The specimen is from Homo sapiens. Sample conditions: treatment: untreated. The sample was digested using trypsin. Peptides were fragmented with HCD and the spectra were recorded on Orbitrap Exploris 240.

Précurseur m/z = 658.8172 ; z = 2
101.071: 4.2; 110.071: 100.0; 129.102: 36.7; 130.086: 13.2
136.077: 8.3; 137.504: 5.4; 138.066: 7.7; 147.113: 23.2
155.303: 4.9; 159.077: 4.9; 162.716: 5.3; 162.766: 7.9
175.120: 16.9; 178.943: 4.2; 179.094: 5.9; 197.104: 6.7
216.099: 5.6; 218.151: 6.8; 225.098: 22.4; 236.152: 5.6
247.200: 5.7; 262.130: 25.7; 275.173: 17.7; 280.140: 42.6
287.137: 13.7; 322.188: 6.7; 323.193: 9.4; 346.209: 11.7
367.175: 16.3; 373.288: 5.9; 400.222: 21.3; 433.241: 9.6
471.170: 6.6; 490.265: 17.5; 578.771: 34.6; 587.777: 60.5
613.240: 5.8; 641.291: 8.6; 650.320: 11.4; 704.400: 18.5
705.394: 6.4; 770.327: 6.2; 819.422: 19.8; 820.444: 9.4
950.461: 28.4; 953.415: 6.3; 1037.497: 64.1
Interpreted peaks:
110.071,imm H
129.102,y1-H2O
130.086,y1-NH3
147.113,y1
159.077,int. SA
197.104,int. HS-CO
216.099,int. GSA
218.151,y2
225.098,int. HS
262.130,b3-H2O
275.173,y3
280.140,b3
287.137,int. SAGA
346.209,y4
367.175,b4
433.241,y5
471.170,int. HSMD
490.265,y6
578.771,y12-H2O 2+
587.777,y12 2+
613.240,b6
704.400,y8
819.422,y9
950.461,y10
953.415,b10-H2O
1037.497,y11
Shortlist:
1) AAHSMDTLGSAGAK [99%]
PTMs: none
Monoisotopic mass: 1315.6190 Da
Matched intensity: 79%
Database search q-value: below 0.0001
Stretches of unproven order: T7-L8